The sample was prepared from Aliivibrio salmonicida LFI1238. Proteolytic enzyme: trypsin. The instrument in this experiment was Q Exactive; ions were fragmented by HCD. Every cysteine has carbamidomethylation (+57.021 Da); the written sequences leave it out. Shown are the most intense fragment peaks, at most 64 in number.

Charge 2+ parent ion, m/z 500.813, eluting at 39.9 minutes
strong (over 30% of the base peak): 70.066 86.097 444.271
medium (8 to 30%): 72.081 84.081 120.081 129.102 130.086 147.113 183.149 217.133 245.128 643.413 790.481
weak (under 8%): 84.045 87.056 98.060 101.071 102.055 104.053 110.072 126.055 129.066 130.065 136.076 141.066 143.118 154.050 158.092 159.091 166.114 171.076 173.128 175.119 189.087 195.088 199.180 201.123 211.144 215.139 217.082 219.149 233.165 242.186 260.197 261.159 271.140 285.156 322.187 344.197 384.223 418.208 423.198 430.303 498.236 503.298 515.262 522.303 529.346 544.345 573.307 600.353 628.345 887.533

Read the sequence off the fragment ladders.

Neutral mass 999.611 Da (precursor m/z 500.813, 2+).

y series from the C-terminal end, starting value H2O + H+ (19.018):
y1 147.113: +128.095 = K
y2 260.197: +113.084 = L/I
y4 430.303: +170.106 = a mass that would fit A + V, or G + L/I
y5 544.345: +114.042 = N
y6 643.413: +99.068 = V
y7 790.481: +147.068 = F
y8 887.533: +97.052 = P
Last y ion to whole peptide (MH+): 113.09 = L/I

From the N-terminus, the b series, with one proton (1.007) as its origin:
b2 211.144: +210.137 = a mass that would fit L/I + P
b? 628.345: +417.201 = an unassigned stretch
What is left from the last b ion to MH+ less water: 354.26 = an unassigned stretch

The complement of y 430.303 lies 57.02 from b 628.345: G
The complement of y 260.197 lies 113.08 from b 628.345: L/I

This spectrum was matched to IPFVNGIIK, which has a computed mass of 999.612 Da. Caveat: nothing in these steps tells L from I.

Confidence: confident, 99%
Fragment matches: 86.097 [Imm-L/I]; 70.066 [Imm-P]; 444.271 [y8^2]; 217.133 [int(PF-28)]; 120.081 [Imm-F]; 147.113 [y1]; 245.128 [int(PF)]; 790.481 [y7]; 643.413 [y6]; 129.102 [y1-18]; 183.149 [a2]; 130.086 [y1-17]; 72.081 [Imm-V]; 84.081 [Imm-K-17]; 211.144 [b2]; 260.197 [y2]; 544.345 [y5]; 285.156 [int(NGI)]; 344.197 [int(PFV)]; 628.345 [b6]; 887.533 [y8]; 271.140 [int(VNG)]; 515.262 [int(PFVNG)]; 430.303 [y4]; 418.208 [int(FVNG)]; 384.223 [int(VNGI)]; 242.186 [y2-18]; 87.056 [Imm-N]; 600.353 [a6]